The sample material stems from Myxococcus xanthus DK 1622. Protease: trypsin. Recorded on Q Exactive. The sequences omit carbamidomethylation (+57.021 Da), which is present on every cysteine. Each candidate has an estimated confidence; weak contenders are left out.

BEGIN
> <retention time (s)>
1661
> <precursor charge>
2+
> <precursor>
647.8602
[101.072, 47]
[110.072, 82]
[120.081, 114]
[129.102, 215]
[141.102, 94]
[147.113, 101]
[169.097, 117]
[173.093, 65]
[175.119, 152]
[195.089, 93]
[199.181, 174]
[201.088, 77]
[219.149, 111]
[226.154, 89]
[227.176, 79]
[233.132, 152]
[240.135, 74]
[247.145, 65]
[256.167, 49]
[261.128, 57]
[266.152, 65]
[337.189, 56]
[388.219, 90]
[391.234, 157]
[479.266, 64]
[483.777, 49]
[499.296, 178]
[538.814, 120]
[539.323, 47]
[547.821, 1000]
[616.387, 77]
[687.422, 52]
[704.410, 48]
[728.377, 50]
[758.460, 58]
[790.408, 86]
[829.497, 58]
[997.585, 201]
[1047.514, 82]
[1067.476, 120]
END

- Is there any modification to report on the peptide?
  Nope.

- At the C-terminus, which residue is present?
  K (lysine).

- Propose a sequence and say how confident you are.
  EAPPAAAAPKPFK [99%]

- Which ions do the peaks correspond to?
  147.11 y(1)
391.23 y(3)
616.39 y(5)
687.42 y(6)
758.46 y(7)
829.50 y(8)
997.59 y(10)
499.30 y(10)²⁺
547.82 y(11)²⁺
201.09 b(2)
129.10 y(1)-H2O
173.09 a(2)
141.10 int AP-CO
169.10 int AP
226.15 int PK
240.14 int PAA
266.15 int APP
337.19 int APPA
479.27 int PPAAAA
120.08 immonium F

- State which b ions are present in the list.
  b2.

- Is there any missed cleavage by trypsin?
  There are none.